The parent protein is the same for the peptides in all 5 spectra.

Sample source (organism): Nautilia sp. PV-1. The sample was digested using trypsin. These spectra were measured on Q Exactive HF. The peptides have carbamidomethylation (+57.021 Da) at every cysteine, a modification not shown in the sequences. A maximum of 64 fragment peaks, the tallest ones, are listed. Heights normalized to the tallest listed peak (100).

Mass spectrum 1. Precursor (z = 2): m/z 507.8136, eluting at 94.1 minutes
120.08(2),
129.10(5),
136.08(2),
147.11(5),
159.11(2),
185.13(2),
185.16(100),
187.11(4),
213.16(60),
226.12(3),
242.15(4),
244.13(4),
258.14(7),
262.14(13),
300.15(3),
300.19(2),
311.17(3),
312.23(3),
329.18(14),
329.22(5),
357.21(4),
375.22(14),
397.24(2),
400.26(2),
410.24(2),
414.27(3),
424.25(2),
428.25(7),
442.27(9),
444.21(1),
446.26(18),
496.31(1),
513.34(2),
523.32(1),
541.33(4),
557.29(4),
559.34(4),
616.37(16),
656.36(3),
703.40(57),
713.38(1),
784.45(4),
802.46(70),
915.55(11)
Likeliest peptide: VLVSGIALDK
Match probability: 0.99
Ion assignments:
a2 185.16
y8 802.46
b2 213.16
y7 703.40
y4 446.26
y6 616.37
SGIA internal 329.18
y3 375.22
y2 262.14
y9 915.55
SGI internal 258.14
y4-H2O 428.25
y1 147.11
y1-H2O 129.10
y3-H2O 357.21
y2-H2O 244.13
VS internal 187.11
y5 559.34
GIA internal 242.15
y5-H2O 541.33
y8-H2O 784.45
ALD internal 300.15
b3 312.23
LVS internal 300.19
IA internal 185.13
VS-CO internal 159.11

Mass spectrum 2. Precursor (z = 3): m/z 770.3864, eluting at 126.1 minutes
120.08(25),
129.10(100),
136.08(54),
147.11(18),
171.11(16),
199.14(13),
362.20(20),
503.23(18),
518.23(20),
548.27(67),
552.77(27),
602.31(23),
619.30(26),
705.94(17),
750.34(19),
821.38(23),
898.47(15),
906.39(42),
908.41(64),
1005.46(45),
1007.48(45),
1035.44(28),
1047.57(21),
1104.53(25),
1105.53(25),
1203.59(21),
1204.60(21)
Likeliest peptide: KYADEGNQVVVVVSAMAGETNK
Match probability: 0.99
Ion assignments:
y1-H2O 129.10
y5 548.27
y9 908.41
Y immonium 136.08
y10 1007.48
b9 1005.46
b8 906.39
b10 2+ 552.77
y6 619.30
b10 isotope 1105.53
b10 1104.53
y8 821.38
b11 2+ 602.31
b11 isotope 1204.60
b11 1203.59
y3 362.20
y7 750.34
b9 2+ 503.23
y1 147.11
VV internal 199.14

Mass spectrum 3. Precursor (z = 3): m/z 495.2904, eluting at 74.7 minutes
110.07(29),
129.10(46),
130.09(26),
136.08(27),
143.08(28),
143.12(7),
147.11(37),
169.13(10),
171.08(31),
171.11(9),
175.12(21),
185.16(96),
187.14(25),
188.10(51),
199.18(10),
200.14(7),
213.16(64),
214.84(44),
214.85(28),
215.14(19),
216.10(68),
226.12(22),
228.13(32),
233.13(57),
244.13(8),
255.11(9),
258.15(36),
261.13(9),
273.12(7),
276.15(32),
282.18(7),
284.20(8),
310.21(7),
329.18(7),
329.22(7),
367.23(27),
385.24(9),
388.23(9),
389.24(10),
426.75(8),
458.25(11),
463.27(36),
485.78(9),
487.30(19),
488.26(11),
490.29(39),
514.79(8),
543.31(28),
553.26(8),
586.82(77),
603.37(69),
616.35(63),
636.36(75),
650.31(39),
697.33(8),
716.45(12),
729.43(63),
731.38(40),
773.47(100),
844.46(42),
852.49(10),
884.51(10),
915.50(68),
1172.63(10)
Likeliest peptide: VLVSGIALDKNQAR
Match probability: 0.99
Ion assignments:
a2 185.16
y11 2+ 586.82
y12 2+ 636.36
y8 915.50
b2 213.16
y5 616.35
y7 844.46
y6 731.38
SGI internal 258.15
y10 2+ 543.31
VSG-H2O internal 226.12
y1 175.12
y4 488.26
y8 2+ 458.25
y11 1172.63
VSG internal 244.13
y9 2+ 514.79
SGIA internal 329.18

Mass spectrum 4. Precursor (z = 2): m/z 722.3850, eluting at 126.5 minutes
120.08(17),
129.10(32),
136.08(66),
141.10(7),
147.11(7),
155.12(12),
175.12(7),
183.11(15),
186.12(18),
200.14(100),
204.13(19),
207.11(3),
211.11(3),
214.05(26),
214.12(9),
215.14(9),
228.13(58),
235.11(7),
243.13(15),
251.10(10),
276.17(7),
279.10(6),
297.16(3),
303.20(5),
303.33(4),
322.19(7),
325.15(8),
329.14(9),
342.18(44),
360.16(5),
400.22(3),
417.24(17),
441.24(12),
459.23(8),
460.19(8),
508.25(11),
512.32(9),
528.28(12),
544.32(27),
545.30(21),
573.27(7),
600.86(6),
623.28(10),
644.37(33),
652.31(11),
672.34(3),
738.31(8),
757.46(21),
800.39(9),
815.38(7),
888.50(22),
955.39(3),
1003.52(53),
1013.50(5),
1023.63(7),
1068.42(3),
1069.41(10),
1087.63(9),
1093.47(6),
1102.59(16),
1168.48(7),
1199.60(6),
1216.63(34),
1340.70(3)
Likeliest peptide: NINVDMIVQNVGK
Match probability: 0.99
Ion assignments:
a2 200.14
b2 228.13
y9 1003.52
b3 342.18
y11 1216.63
y6 644.37
y1-H2O 129.10
y8 888.50
y7 757.46
y5 545.30
y2 204.13
y2-H2O 186.12
y4 417.24
y10 1102.59
b4 441.24
y5-NH3 528.28
NV internal 214.12
NVD internal 329.14
b7 800.39
VDMI internal 459.23
NVDM internal 460.19
b3-NH3 325.15
y1 147.11
y11-NH3 1199.60
y3 303.20
DMI internal 360.16
b2-NH3 211.11
y4-NH3 400.22

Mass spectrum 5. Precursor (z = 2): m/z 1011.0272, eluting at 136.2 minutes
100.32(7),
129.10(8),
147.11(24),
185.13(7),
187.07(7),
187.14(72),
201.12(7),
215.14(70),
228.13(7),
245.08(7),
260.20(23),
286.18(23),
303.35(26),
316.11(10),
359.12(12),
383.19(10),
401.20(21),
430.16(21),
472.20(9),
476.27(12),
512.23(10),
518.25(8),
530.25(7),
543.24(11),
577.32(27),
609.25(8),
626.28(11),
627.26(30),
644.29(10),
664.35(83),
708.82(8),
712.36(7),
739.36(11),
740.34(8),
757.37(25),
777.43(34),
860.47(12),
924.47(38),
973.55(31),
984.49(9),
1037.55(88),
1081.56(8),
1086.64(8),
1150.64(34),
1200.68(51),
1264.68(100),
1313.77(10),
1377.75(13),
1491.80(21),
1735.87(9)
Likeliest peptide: TLADENINILM[+15.9949]ISTSEIK
Match probability: 0.99
Ion assignments:
y11 1264.68
y9 1037.55
y6 664.35
a2 187.14
b2 215.14
y11-CH4SO 1200.68
y8 924.47
y10 1150.64
y7 777.43
y9-CH4SO 973.55
b6-NH3 627.26
y5 577.32
b7 757.37
y1 147.11
y2 260.20
b3 286.18
ADEN internal 430.16
b4 401.20
y13 1491.80
y8-CH4SO 860.47
DEN internal 359.12
y4 476.27
b7-H2O 739.36
b6-H2O 626.28
y12-CH4SO 1313.77
b5-H2O 512.23
ADE internal 316.11
b4-H2O 383.19
b6 644.29
y15 1735.87
DENI internal 472.20
b9 984.49
y1-H2O 129.10
b7-NH3 740.34
y10-CH4SO 1086.64
AD internal 187.07
NI internal 228.13
LA internal 185.13
DE internal 245.08
b5 530.25
IS internal 201.12

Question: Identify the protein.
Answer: Aspartokinase (NAMH_1214, B9LAF0, Nautilia profundicola).

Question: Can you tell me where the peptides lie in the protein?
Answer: KYADEGNQVVVVVSAMAGETNK (27-48), VLVSGIALDK (250-259), VLVSGIALDKNQAR (250-263), NINVDMIVQNVGK (287-299), TLADENINILMISTSEIK (360-377).

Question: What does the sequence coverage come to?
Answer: They cover 67 of 402 residues (17%).